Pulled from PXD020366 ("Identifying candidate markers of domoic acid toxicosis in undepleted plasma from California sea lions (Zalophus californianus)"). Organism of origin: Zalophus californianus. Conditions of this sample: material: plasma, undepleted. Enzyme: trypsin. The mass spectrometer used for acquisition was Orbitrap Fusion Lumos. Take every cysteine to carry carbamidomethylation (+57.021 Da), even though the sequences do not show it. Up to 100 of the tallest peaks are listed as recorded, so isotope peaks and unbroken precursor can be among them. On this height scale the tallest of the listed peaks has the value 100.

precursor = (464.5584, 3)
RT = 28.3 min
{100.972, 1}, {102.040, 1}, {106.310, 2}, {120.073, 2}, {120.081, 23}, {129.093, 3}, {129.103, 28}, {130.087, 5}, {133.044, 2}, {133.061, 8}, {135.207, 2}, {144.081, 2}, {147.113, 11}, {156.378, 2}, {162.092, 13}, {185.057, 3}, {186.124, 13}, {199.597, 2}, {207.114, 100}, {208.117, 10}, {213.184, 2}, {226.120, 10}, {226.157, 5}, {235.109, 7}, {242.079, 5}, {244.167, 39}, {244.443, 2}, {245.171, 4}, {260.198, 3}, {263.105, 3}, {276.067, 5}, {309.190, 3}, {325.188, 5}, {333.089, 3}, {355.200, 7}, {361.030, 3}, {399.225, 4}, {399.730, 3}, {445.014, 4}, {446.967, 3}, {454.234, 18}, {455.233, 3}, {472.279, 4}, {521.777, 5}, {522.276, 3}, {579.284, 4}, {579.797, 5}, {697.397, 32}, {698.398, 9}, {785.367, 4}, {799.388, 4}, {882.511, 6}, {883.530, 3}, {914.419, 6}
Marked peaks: y1 +K (147.113), y2 +P (244.167), y4 +VE (472.279), y6 +PQ (697.397), y8 +GK (882.511), y9^2 +C (521.777), y10^2 +D (579.284), b2 +SF (235.109), y1-H2O (129.103), y1-NH3 (130.087), y2-H2O (226.157), y3-H2O (355.200), a2 (207.114), internal GK (186.124), internal PQ (226.120), internal FD (263.105), internal DC (276.067), internal PQV (325.188), internal DCG (333.089), internal PQVE (454.234), Imm-F (120.081), Imm-C(cam) (133.044), a2 M+1 (208.117), y2 M+1 (245.171), internal PQVE M+1 (455.233), y9^2 M+1 (522.276), y6 M+1 (698.398)
Hits:
1. SFDCGKPQVEPK | near certain, 99%
Elemental formula: C60H94N16O20S
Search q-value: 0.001
Protein: Plasminogen (PLG, A0A6J2DWR4)
Species: Zalophus californianus
Stretches of unproven order: S1-F2, G5-K6, P7-Q8, V9-E10